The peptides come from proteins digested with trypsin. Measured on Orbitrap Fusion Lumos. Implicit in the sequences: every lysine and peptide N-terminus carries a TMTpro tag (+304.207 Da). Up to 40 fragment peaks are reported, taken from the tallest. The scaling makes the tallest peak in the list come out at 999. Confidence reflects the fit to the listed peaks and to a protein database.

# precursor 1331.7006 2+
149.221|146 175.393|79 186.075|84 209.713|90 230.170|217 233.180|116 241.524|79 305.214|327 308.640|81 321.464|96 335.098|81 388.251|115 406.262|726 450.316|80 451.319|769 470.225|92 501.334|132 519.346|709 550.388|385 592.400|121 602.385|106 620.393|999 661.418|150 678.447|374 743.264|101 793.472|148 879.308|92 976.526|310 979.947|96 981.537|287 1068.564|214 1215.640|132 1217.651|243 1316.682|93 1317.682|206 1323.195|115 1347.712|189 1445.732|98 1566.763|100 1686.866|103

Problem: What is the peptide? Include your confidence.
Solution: {"TLTPSGDLQETFSGMDQVK": "99%"}

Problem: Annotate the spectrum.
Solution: b3 620.393; y1 451.319; b1 406.262; b2 519.346; y2 550.388; y3 678.447; intact tag 305.214; b7 976.526; y6 981.537; y7 1068.564; y3-NH3 661.418; y4 793.472; y8 1215.640; b2-H2O 501.334; a3 592.400; b3-H2O 602.385; y12 1686.866; y10 1445.732; y9 1316.682; PSGDL internal 470.225

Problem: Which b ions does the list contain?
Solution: b1, b2, b3 and b7.

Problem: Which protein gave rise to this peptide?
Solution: Presequence protease, mitochondrial (Pitrm1, Q8K411), residues 729 to 747.